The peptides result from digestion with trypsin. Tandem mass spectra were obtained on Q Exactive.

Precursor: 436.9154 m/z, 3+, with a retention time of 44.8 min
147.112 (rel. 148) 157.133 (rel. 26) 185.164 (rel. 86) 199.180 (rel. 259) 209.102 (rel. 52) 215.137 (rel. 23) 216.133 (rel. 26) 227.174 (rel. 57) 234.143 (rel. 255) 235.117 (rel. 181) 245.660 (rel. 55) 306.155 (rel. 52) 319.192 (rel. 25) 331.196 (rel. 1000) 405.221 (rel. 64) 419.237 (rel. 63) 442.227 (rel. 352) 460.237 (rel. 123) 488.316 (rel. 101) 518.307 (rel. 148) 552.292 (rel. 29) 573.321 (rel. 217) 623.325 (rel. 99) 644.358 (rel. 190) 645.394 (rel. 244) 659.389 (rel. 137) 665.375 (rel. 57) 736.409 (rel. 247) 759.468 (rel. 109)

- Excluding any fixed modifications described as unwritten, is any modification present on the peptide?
  Modifications to report: none.

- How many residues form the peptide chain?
  12 residues long.

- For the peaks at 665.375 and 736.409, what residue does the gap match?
  The gap comes to 71.034. The residue that fits is alanine (A), residue mass 71.037.

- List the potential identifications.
  LPHAVFALEPSK (very strong, 99%)

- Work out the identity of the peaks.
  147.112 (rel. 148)[y1] 157.133 (rel. 26)[unassigned] 185.164 (rel. 86)[unassigned] 199.180 (rel. 259)[unassigned] 209.102 (rel. 52)[int. HA] 215.137 (rel. 23)[unassigned] 216.133 (rel. 26)[y2-H2O] 227.174 (rel. 57)[unassigned] 234.143 (rel. 255)[y2] 235.117 (rel. 181)[int. PH] 245.660 (rel. 55)[unassigned] 306.155 (rel. 52)[int. PHA] 319.192 (rel. 25)[unassigned] 331.196 (rel. 1000)[y3] 405.221 (rel. 64)[int. PHAV] 419.237 (rel. 63)[b4] 442.227 (rel. 352)[y4-H2O] 460.237 (rel. 123)[y4] 488.316 (rel. 101)[unassigned] 518.307 (rel. 148)[b5] 552.292 (rel. 29)[int. PHAVF] 573.321 (rel. 217)[y5] 623.325 (rel. 99)[int. PHAVFA] 644.358 (rel. 190)[y6] 645.394 (rel. 244)[unassigned] 659.389 (rel. 137)[unassigned] 665.375 (rel. 57)[b6] 736.409 (rel. 247)[b7] 759.468 (rel. 109)[unassigned]